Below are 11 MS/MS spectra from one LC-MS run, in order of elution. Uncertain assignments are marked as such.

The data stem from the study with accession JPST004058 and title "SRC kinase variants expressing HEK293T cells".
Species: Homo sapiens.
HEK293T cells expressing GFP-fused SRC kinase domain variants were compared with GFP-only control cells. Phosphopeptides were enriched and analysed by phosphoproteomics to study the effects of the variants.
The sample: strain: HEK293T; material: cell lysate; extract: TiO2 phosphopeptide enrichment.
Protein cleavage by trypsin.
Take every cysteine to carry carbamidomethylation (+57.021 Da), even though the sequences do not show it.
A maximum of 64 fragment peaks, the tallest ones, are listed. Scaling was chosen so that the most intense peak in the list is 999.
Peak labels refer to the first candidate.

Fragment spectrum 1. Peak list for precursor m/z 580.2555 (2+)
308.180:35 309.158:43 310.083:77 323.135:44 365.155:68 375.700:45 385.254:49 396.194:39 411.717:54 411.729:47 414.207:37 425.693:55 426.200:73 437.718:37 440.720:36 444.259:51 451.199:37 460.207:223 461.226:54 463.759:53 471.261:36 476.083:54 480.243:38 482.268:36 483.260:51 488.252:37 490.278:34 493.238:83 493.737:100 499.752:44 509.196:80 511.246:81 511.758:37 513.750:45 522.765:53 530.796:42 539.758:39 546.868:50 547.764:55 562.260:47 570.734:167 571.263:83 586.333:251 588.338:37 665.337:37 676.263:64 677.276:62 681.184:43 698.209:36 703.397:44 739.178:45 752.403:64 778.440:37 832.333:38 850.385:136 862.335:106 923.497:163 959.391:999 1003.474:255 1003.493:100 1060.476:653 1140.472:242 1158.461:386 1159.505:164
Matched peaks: y(5) (676.263) | y(7) +GE (862.335) | y(8) +P (959.391) | b(6) (571.263) | parent (1159.505)
Peptide matches:
1. LSPGESAY(ph)QK (90%)
Monoisotopic mass: 1158.4958 Da
Cleavages seen: 4 of 9
Observed mass: 1158.496 Da

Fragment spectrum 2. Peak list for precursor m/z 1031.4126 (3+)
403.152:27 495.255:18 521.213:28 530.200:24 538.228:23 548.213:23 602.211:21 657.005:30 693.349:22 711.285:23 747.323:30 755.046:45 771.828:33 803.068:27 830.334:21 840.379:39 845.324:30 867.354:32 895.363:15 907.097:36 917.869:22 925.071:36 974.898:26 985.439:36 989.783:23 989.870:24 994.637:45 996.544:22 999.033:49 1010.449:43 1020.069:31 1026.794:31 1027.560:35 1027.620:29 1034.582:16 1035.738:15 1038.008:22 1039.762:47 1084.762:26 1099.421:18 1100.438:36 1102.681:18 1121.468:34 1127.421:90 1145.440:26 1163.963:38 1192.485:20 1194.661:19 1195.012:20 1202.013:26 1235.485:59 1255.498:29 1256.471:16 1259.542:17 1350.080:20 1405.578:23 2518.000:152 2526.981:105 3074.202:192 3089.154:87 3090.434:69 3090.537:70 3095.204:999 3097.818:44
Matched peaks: y(4) (495.255) | y(9) (840.379) | y(23)++ (1099.421) | y(27)++ (1235.485) | y(28) +G (2526.981) | b(5) (403.152) | b(11) (895.363) | b(13) +SY (1145.440) | y(28)-NH3++ (1255.498) | b(6)-H2O (548.213) | b(13)-H2O (1127.421) | b(20)-H2O++ (867.354)
Peptide matches:
1. SGGNSYGSGGASYNPGSHGGY(ph)GGGSGGGSSYQGK (45%)
2. SGGNSYGSGGASYNPGSHGGYGGGS(ph)GGGSSYQGK (5%)
3. SGGNSYGSGGASYNPGS(ph)HGGYGGGSGGGSSYQGK (5%)
4. something else (45%)
Same sequence; the site is what is uncertain.
Observed mass: 3091.216 Da

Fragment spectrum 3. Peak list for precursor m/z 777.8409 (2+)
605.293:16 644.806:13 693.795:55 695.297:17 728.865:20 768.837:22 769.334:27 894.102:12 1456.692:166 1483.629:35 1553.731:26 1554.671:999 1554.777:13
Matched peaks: y(5) (605.293) | y(11)++ (693.795) | y(12) +P (1483.629) | y(11)-H3PO4++ (644.806) | parent-H2O++ (768.837) | parent-NH3++ (769.334) | parent (1554.671)
Peptide matches:
1. APKDS(ph)EEIDDVTR (85%)
2. something else (15%)
Monoisotopic mass: 1553.6610 Da
Cleavages seen: 3 of 12
Observed mass: 1553.667 Da

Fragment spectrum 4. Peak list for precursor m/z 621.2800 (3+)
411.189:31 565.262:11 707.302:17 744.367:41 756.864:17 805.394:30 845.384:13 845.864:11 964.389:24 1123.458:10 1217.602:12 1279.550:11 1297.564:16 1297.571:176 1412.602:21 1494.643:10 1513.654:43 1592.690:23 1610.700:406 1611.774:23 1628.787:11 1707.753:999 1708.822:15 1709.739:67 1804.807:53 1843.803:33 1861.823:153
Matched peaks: y(6) (744.367) | y(10) (1297.571) | y(11) +D (1412.602) | y(12) +T (1513.654) | y(13) +P (1610.700) | y(14) +P (1707.753) | y(15) +P (1804.807) | b(6) (565.262) | y(13)-H2O (1592.690) | y(14)-NH3++ (845.864) | parent (1861.823) | internal PPTD (411.189)
Peptide matches:
1. GPPPTDPY(ph)GRPPPYDR (90%)
Monoisotopic mass: 1860.8196 Da
Cleavages seen: 7 of 15
Observed mass: 1860.818 Da

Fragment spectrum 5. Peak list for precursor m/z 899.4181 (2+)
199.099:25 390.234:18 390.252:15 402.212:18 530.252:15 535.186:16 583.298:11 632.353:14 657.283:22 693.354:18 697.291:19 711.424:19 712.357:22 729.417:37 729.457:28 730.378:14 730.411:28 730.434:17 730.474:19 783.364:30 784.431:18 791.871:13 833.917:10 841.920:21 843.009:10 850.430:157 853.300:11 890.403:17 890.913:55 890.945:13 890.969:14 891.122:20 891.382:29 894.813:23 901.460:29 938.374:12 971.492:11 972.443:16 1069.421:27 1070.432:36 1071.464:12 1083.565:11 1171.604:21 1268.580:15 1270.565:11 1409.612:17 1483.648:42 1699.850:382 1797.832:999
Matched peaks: y(3) +DKK (390.234) | y(5) +EI (632.353) | y(6) +P (729.417) | y(8) +GD (901.460) | y(11) +SIS(ph) (1268.580) | y(13) +SQ (1483.648) | y(14)++ +V (791.871) | b(5) (530.252) | b(7) +SI (730.378) | b(10) +S(ph)GD (1069.421) | y(10)-H3PO4 (1083.565) | y(13)-H3PO4++ (693.354) | y(14)-NH3++ (783.364) | b(7)-H2O (712.357) | parent-H3PO4++ (850.430) | parent-H2O++ (890.403) | parent-NH3++ (890.913) | parent (1797.832) | b(10) iso1 (1070.432)
Peptide matches:
1. NTVSQSIS(ph)GDPEIDKK (85%)
2. NTVSQS(ph)ISGDPEIDKK (10%)
Same sequence; the site is what is uncertain.
Monoisotopic mass: 1796.8193 Da
Cleavages seen: 8 of 15
Observed mass: 1796.822 Da

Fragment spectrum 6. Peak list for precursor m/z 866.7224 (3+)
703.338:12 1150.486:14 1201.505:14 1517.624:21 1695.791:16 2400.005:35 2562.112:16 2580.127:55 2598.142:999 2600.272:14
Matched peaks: y(18) (2400.005) | b(14) (1695.791) | parent (2598.142)
Peptide matches:
1. VVTTNY(ph)KPVANHQYNIEY(ph)ER (25%)
2. VVTTNYKPVANHQY(ph)NIEY(ph)ER (20%)
3. VVTTNY(ph)KPVANHQY(ph)NIEYER (5%)
4. something else (50%)
Same sequence; the site is what is uncertain.
Observed mass: 2597.145 Da

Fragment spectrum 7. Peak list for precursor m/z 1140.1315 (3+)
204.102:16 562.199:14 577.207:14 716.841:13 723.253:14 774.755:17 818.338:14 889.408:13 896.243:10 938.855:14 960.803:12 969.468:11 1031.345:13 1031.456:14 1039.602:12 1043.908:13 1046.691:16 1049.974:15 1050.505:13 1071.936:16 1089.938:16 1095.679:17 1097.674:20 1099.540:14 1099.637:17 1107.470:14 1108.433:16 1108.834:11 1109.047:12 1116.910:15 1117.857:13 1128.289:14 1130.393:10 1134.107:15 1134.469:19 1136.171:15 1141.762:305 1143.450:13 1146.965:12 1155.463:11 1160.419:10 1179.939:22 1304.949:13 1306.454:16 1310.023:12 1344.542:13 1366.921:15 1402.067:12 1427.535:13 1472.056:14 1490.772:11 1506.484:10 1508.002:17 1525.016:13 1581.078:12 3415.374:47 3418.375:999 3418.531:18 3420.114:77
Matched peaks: y(8) (889.408) | y(10) +PI (1099.540) | b(20)++ (1116.910) | b(21)++ +S (1160.419) | parent-H3PO4+++ (1107.470) | parent-H2O+++ (1134.107) | parent-NH3+++ (1134.469) | parent (3418.375)
Peptide matches:
1. ESES(ph)ALMEDRDESEVSDEGGSPISSEGQEPR (20%)
2. ES(ph)ESALMEDRDESEVSDEGGSPISSEGQEPR (15%)
3. ESESALMEDRDESEVS(ph)DEGGSPISSEGQEPR (10%)
4. ESESALMEDRDESEVSDEGGS(ph)PISSEGQEPR (5%)
5. something else (50%)
Same sequence; the site is what is uncertain.
Observed mass: 3417.373 Da

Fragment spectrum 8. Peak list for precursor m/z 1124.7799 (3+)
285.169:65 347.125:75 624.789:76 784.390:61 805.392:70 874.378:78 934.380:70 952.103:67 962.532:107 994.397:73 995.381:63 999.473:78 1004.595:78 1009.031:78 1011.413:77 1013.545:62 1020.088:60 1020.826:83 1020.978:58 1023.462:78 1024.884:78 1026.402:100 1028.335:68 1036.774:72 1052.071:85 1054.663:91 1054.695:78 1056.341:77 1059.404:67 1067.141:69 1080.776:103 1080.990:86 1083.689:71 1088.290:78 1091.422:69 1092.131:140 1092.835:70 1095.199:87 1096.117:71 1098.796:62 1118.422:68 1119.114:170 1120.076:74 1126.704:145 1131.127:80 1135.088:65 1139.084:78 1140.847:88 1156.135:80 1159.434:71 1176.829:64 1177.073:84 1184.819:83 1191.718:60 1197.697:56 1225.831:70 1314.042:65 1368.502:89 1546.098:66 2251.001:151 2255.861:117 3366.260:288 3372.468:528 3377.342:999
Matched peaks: b(3) +GAR (285.169) | b(14)++ (624.789) | y(9)-H2O (1091.422) | parent-H3PO4+++ (1092.131) | parent-NH3+++ (1119.114)
Peptide matches:
1. GARPPAAGPGGDEDEDEEDTAPES(ph)ALDTS(ph)LDK (15%)
2. GARPPAAGPGGDEDEDEEDT(ph)APESALDTS(ph)LDK (15%)
3. GARPPAAGPGGDEDEDEEDTAPESALDT(ph)S(ph)LDK (10%)
4. GARPPAAGPGGDEDEDEEDTAPES(ph)ALDT(ph)SLDK (5%)
5. something else (55%)
Same sequence; the site is what is uncertain.
Observed mass: 3371.318 Da

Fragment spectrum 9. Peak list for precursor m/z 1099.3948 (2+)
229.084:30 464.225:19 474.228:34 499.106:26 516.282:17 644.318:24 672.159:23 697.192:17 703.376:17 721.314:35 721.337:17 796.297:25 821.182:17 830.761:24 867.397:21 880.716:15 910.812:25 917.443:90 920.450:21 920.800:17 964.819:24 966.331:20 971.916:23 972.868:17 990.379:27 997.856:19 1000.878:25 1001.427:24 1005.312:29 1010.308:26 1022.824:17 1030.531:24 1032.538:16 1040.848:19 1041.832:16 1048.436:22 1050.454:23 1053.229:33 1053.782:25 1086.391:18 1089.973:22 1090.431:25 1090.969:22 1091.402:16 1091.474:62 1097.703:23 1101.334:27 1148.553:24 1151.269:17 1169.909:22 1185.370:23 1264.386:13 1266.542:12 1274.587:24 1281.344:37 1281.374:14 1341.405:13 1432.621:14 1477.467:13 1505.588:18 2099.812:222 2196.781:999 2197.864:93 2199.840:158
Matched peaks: y(6) (721.314) | y(8) +PV (917.443) | y(9) +L (1030.531) | y(11) +ED (1274.587) | b(4) (499.106) | b(8) (1053.229) | b(10) +DL (1281.344) | b(12) +PV (1477.467)
Peptide matches:
1. S(ph)DSES(ph)EEEDLPVGEEVCK (75%)
2. SDS(ph)ES(ph)EEEDLPVGEEVCK (10%)
3. something else (15%)
Same sequence; the site is what is uncertain.
Observed mass: 2196.775 Da

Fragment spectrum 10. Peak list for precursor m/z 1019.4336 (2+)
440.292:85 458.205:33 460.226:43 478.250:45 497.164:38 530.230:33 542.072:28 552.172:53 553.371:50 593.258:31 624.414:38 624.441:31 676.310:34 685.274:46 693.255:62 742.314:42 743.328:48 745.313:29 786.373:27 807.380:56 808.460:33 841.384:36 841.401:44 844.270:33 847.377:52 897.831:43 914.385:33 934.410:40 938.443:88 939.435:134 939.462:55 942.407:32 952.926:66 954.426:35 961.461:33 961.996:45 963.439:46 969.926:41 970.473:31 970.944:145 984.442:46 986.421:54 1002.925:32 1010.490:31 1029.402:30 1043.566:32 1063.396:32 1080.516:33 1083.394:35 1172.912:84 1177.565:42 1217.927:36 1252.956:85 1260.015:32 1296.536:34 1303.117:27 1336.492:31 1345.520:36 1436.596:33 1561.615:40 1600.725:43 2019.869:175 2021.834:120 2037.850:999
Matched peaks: y(6) (742.314) | y(7) +V (841.384) | y(8) +P (938.443) | y(10) +AA (1080.516) | y(11) +P (1177.565) | b(5) (593.258) | b(9) (1029.402) | b(12) +APV (1296.536) | b(4)-H2O (460.226) | b(7)-NH3 (844.270) | b(10)-NH3 (1083.394) | parent (2037.850)
Peptide matches:
1. QSYVDTS(ph)PAAPVSYADMR (65%)
2. QSYVDT(ph)SPAAPVSYADMR (25%)
Same sequence; the site is what is uncertain.
Observed mass: 2036.853 Da

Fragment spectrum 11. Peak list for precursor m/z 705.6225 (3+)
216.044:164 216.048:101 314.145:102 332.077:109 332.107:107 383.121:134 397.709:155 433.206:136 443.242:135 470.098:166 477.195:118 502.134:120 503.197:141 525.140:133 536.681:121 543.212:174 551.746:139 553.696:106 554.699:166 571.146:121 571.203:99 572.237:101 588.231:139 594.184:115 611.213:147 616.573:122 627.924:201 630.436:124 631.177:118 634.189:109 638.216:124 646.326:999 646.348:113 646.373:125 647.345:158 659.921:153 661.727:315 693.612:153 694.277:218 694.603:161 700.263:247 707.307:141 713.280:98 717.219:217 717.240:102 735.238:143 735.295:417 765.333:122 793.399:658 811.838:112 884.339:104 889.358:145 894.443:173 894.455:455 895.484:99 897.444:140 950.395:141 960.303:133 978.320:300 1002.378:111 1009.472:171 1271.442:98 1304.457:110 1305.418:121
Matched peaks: y(5) (646.326) | y(6) +F (793.399) | y(7) +T (894.443) | y(8) +D (1009.472) | b(5) (588.231) | b(6) +F (735.295) | b(7) +Y(ph) (978.320) | y(3)-H2O (443.242) | b(5)-NH3 (571.203) | b(7)-H2O (960.303) | b(10)-H2O (1304.457) | b(10)-NH3 (1305.418) | internal GQQ (314.145) | internal FY(ph)QD (634.189) | Y(ph) immonium (216.044)
Peptide matches:
1. SENQEFY(ph)QDTFGQQWK (90%)
Monoisotopic mass: 2113.8419 Da
Cleavages seen: 7 of 15
Observed mass: 2113.846 Da